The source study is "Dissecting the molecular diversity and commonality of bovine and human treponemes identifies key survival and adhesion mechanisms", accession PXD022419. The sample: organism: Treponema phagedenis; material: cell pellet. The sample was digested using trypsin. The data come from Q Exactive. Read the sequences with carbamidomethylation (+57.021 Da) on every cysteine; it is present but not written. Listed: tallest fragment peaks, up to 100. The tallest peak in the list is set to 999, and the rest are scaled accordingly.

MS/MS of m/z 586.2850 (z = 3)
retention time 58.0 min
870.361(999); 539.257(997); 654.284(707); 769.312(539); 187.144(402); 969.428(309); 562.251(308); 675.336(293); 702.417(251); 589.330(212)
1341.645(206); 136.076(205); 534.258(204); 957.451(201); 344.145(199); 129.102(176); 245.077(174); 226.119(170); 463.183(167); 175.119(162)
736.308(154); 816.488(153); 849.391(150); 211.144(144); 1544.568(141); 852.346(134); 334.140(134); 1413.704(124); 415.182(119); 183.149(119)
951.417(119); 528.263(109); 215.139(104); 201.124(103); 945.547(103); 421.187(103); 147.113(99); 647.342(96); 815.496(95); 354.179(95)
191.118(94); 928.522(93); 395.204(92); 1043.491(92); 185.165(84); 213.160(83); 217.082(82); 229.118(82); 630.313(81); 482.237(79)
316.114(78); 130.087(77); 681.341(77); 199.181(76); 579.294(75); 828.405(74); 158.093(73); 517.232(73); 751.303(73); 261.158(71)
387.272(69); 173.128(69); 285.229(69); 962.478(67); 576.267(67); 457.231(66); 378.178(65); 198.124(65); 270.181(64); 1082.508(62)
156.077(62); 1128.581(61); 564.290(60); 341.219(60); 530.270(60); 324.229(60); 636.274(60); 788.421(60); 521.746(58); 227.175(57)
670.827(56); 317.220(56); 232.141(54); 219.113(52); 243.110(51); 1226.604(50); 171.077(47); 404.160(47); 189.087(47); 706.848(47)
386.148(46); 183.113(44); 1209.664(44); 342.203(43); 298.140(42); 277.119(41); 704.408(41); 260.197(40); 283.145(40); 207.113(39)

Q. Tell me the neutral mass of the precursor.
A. Neutral mass = 3 × (m/z − 1.00728) = 1755.833 Da.

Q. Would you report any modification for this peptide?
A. No.

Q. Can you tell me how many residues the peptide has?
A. Number of residues: 16.

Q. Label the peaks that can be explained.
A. 175.119 [y1 +R]; 232.141 [y2 +G]; 395.204 [y3 +Y]; 482.237 [y4 +S]; 539.257 [y5 +G]; 654.284 [y6 +D]; 769.312 [y7 +D]; 870.361 [y8 +T]; 969.428 [y9 +V]; 1082.508 [y10 +I]; 219.113 [b2 +FA]; 334.140 [b3 +D]; 463.183 [b4 +E]; 562.251 [b5 +V]; 675.336 [b6 +I]; 788.421 [b7 +I]; 158.093 [y1-NH3]; 378.178 [y3-NH3]; 636.274 [y6-H2O]; 751.303 [y7-H2O]; 852.346 [y8-H2O]; 951.417 [y9-H2O]; 191.118 [a2]; 534.258 [a5]; 647.342 [a6]; 173.128 [internal VT-CO]; 183.113 [internal VT-H2O]; 185.165 [internal VI-CO]; 189.087 [internal TD-CO]; 199.181 [internal II-CO]; 201.124 [internal VT]; 213.160 [internal VI]; 217.082 [internal TD]; 227.175 [internal II]; 229.118 [internal EV]; 245.077 [internal DE]; 316.114 [internal ADE]; 342.203 [internal EVI]; 344.145 [internal DEV]; 415.182 [internal ADEV]; 457.231 [internal DEVI]; 136.076 [imm. Y]

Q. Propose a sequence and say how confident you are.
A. FADEVIIVTDDGSYGR (confidence 0.99)

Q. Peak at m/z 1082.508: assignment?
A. That's y10 at m/z 1082.508, in other words the last 10 residues (IVTDDGSYGR), charge 1+.

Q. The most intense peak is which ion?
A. The signal at m/z 870.361 is annotated y8: the last 8 residues (TDDGSYGR), charge 1+.

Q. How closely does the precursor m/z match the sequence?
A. The calculated m/z is 586.2845, so the error is +0.9 ppm.

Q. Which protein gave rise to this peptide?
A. Sulfide dehydrogenase subunit beta (sudB, A0A0B7GTU7, Treponema phagedenis), residues 149 to 164.